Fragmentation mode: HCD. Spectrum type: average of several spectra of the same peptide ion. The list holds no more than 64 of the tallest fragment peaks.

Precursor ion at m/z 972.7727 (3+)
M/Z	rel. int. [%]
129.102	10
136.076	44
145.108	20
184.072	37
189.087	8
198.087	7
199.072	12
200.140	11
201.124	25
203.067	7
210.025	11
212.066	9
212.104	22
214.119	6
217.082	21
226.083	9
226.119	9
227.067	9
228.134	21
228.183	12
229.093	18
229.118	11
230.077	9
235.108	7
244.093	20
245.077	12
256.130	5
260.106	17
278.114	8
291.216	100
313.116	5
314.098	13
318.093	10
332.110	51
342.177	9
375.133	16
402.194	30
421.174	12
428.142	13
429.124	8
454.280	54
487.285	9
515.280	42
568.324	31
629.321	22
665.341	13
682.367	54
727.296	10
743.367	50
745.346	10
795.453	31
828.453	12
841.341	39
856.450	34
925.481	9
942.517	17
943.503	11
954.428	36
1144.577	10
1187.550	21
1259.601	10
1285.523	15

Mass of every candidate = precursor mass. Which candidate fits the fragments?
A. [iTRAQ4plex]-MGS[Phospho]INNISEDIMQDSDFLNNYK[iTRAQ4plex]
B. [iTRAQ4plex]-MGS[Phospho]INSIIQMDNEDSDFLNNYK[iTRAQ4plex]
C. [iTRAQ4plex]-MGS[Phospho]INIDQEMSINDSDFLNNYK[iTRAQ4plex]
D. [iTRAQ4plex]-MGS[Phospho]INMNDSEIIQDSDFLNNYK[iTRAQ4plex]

[iTRAQ4plex]-MGS[Phospho]INNISEDIMQDSDFLNNYK[iTRAQ4plex] (A). The b and y ions that match come to 12 for A, 9 for B, 9 for C and 9 for D.

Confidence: firm
Peak annotations:
y1: 291.22
y2: 454.28
y3: 568.32
y4: 682.37
y5: 795.45
y6: 942.52
y8: 1144.58
y9: 1259.60
b5: 727.30
b6: 841.34
b7: 954.43
b10: 1285.52
y4-NH3: 665.34
y6-NH3: 925.48
b3-H3PO4: 402.19
b4-H3PO4: 515.28
b5-H3PO4: 629.32
b6-H3PO4: 743.37
b7-H3PO4: 856.45
b10-H3PO4: 1187.55
int. SE-CO: 189.09
int. SE-H2O: 199.07
int. IN-CO: 200.14
int. IS: 201.12
int. DS: 203.07
int. SE: 217.08
int. ED-H2O: 227.07
int. IN: 228.13
int. NN: 229.09
int. DI: 229.12
int. QD: 244.09
int. ED: 245.08
int. MQ: 260.11
int. NY: 278.11
int. SED-H2O: 314.10
int. DSD: 318.09
int. SED: 332.11
int. INN: 342.18
int. MQD: 375.13
imm. Y: 136.08
cleaved tag: 145.11